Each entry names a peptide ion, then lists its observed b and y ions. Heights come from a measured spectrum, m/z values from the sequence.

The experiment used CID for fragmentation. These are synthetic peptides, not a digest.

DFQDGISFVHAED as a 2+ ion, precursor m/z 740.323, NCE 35
1364.612:1% y(12)
1346.601:1% b(12)
1217.559:6% b(11)
1217.543:6% y(11)
1146.521:4% b(10)
1089.485:20% y(10)
1009.463:19% b(9)
974.458:19% y(9)
917.436:8% y(8)
910.394:6% b(8)
804.352:100% y(7)
763.326:14% b(7)
717.320:40% y(6)
676.294:54% b(6)
673.804:51% b(12)²⁺
609.283:28% b(11)²⁺
609.275:28% y(11)²⁺
573.764:2% b(10)²⁺
570.252:13% y(5)
563.210:7% b(5)
545.246:1% y(10)²⁺
506.188:8% b(4)
471.183:24% y(4)
459.222:1% y(8)²⁺
391.161:4% b(3)
359.164:1% y(6)²⁺
334.124:1% y(3)
263.103:3% b(2)
263.087:3% y(2)

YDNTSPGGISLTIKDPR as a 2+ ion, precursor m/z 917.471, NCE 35
1659.822:1% b(16)
1562.770:100% b(15)
1555.844:1% y(15)
1447.743:1% b(14)
1441.801:1% y(14)
1340.753:4% y(13)
1319.648:2% b(13)
1253.721:32% y(12)
1206.564:1% b(12)
1156.668:2% y(11)
1105.516:2% b(11)
1099.647:1% y(10)
1042.625:1% y(9)
992.432:1% b(10)
929.541:5% y(8)
905.400:1% b(9)
842.509:3% y(7)
835.939:1% y(16)²⁺
830.415:1% b(16)²⁺
778.426:17% y(15)²⁺
729.425:4% y(6)
724.375:1% b(14)²⁺
721.404:1% y(14)²⁺
678.273:1% b(6)
628.378:2% y(5)
627.364:1% y(12)²⁺
581.220:1% b(5)
550.327:1% y(10)²⁺
515.294:2% y(4)
494.188:1% b(4)
465.274:1% y(8)²⁺
393.140:1% b(3)
387.199:1% y(3)
279.098:1% b(2)
272.172:32% y(2)

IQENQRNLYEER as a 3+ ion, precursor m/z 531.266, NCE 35
1159.585:1% b(9)
996.522:1% b(8)
979.496:1% y(7)
883.438:1% b(7)
823.394:1% y(6)
769.395:1% b(6)
739.853:20% y(11)²⁺
709.352:2% y(5)
709.339:2% b(11)²⁺
675.823:100% y(10)²⁺
644.818:2% b(10)²⁺
613.294:1% b(5)
611.302:10% y(9)²⁺
596.267:9% y(4)
580.296:1% b(9)²⁺
554.281:2% y(8)²⁺
498.765:5% b(8)²⁺
490.251:4% y(7)²⁺
442.223:3% b(7)²⁺
433.204:4% y(3)
412.201:1% y(6)²⁺
385.201:1% b(6)²⁺
371.193:1% b(3)
355.179:1% y(5)²⁺
304.162:3% y(2)
298.637:1% y(4)²⁺
242.150:7% b(2)
217.106:1% y(3)²⁺
175.119:1% y(1)

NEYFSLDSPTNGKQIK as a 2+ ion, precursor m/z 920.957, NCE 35
1726.865:1% y(15)
1694.802:13% b(15)
1597.822:4% y(14)
1581.718:4% b(14)
1453.659:7% b(13)
1434.759:27% y(13)
1325.564:2% b(12)
1287.690:41% y(12)
1268.543:4% b(11)
1200.658:30% y(11)
1154.500:4% b(10)
1087.574:55% y(10)
1053.452:4% b(9)
972.547:100% y(9)
956.400:10% b(8)
885.515:69% y(8)
869.368:31% b(7)
863.936:14% y(15)²⁺
847.905:18% b(15)²⁺
799.415:51% y(14)²⁺
791.363:21% b(14)²⁺
788.462:9% y(7)
754.341:7% b(6)
727.333:4% b(13)²⁺
717.883:18% y(13)²⁺
687.415:11% y(6)
644.349:8% y(12)²⁺
641.257:7% b(5)
600.833:2% y(11)²⁺
573.372:7% y(5)
554.225:11% b(4)
544.291:6% y(10)²⁺
516.350:3% y(4)
443.261:1% y(8)²⁺
407.156:30% b(3)
388.255:5% y(3)
260.197:1% y(2)

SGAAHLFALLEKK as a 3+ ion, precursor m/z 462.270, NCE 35
1169.704:1% y(10)
1110.594:4% b(11)
1098.667:1% y(9)
981.552:4% b(10)
961.608:4% y(8)
868.468:21% b(9)
848.524:8% y(7)
755.383:33% b(8)
701.456:15% y(6)
684.346:8% b(7)
649.385:100% y(12)²⁺
630.419:22% y(5)
620.874:98% y(11)²⁺
619.848:2% b(12)²⁺
585.356:63% y(10)²⁺
555.801:10% b(11)²⁺
549.837:31% y(9)²⁺
537.278:6% b(6)
517.334:54% y(4)
491.279:10% b(10)²⁺
481.308:10% y(8)²⁺
434.737:24% b(9)²⁺
424.766:10% y(7)²⁺
424.194:10% b(5)
404.250:22% y(3)
378.195:6% b(8)²⁺
351.231:6% y(6)²⁺
342.677:4% b(7)²⁺
315.713:13% y(5)²⁺
287.135:4% b(4)
275.208:33% y(2)
269.143:2% b(6)²⁺
259.171:12% y(4)²⁺
216.098:11% b(3)
212.601:1% b(5)²⁺
202.629:1% y(3)²⁺
147.113:5% y(1)
145.061:11% b(2)
138.108:1% y(2)²⁺

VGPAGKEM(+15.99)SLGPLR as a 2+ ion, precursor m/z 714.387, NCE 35
1328.699:1% y(13)
1271.678:2% y(12)
1253.656:6% b(13)
1174.625:5% y(11)
1140.572:1% b(12)
1103.588:21% y(10)
1046.566:10% y(9)
1043.519:5% b(11)
986.498:11% b(10)
918.471:33% y(8)
873.413:2% b(9)
789.429:13% y(7)
786.381:3% b(8)
664.853:43% y(13)²⁺
642.393:7% y(6)
639.346:7% b(7)
636.342:100% y(12)²⁺
627.332:8% b(13)²⁺
587.816:2% y(11)²⁺
570.790:1% b(12)²⁺
555.361:6% y(5)
552.298:10% y(10)²⁺
523.787:3% y(9)²⁺
522.263:1% b(11)²⁺
510.303:7% b(6)
442.277:19% y(4)
437.210:1% b(9)²⁺
395.218:1% y(7)²⁺
385.256:8% y(3)
382.208:6% b(5)
325.187:4% b(4)
288.203:1% y(2)
254.150:1% b(3)

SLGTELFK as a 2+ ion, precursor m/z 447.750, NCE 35
807.461:1% y(7)
748.388:2% b(7)
694.377:100% y(6)
637.356:2% y(5)
601.319:1% b(6)
536.308:2% y(4)
488.235:1% b(5)
407.265:1% y(3)
404.234:2% y(7)²⁺
359.193:1% b(4)
347.692:1% y(6)²⁺
319.181:1% y(5)²⁺
294.181:1% y(2)
258.145:1% b(3)
201.123:23% b(2)
147.113:1% y(1)

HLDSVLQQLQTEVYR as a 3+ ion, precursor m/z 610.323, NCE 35
1263.669:1% b(11)
1164.601:1% y(9)
1162.621:2% b(10)
1036.542:10% y(8)
1034.563:6% b(9)
921.479:25% b(8)
908.484:13% y(7)
846.452:1% y(14)²⁺
827.925:17% b(14)²⁺
795.400:47% y(6)
793.420:19% b(7)
789.910:1% y(13)²⁺
746.394:36% b(13)²⁺
732.396:3% y(12)²⁺
696.859:14% b(12)²⁺
688.880:7% y(11)²⁺
667.341:41% y(5)
665.362:22% b(6)
639.346:4% y(10)²⁺
632.338:24% b(11)²⁺
566.293:26% y(4)
552.278:24% b(5)
518.775:25% y(8)²⁺
517.785:100% b(9)²⁺
461.243:24% b(8)²⁺
454.745:10% y(7)²⁺
453.209:3% b(4)
437.251:18% y(3)
398.203:7% y(6)²⁺
397.214:17% b(7)²⁺
366.177:2% b(3)
338.182:22% y(2)
334.174:6% y(5)²⁺
333.184:13% b(6)²⁺
276.642:1% b(5)²⁺
251.150:1% b(2)
227.108:3% b(4)²⁺
219.129:1% y(3)²⁺
175.119:1% y(1)

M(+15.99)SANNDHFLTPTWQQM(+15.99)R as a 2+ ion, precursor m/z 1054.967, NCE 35
1934.816:1% b(16)
1874.860:1% y(15)
1803.823:1% y(14)
1787.781:2% b(15)
1689.780:1% y(13)
1659.722:2% b(14)
1575.737:2% y(12)
1531.663:3% b(13)
1460.710:18% y(11)
1345.584:2% b(12)
1323.651:19% y(10)
1244.536:1% b(11)
1176.583:25% y(9)
1147.484:37% b(10)
1063.499:20% y(8)
1046.436:58% b(9)
981.450:3% y(16)²⁺
967.912:1% b(16)²⁺
962.451:100% y(7)
937.934:8% y(15)²⁺
933.352:23% b(8)
902.415:8% y(14)²⁺
894.394:2% b(15)²⁺
865.398:2% y(6)
845.394:4% y(13)²⁺
830.365:1% b(14)²⁺
788.372:1% y(12)²⁺
786.284:15% b(7)
766.335:1% b(13)²⁺
764.351:6% y(5)
730.859:3% y(11)²⁺
662.329:1% y(10)²⁺
649.225:8% b(6)
578.271:6% y(4)
534.198:1% b(5)
450.213:2% y(3)
420.155:1% b(4)
322.154:1% y(2)
306.112:1% b(3)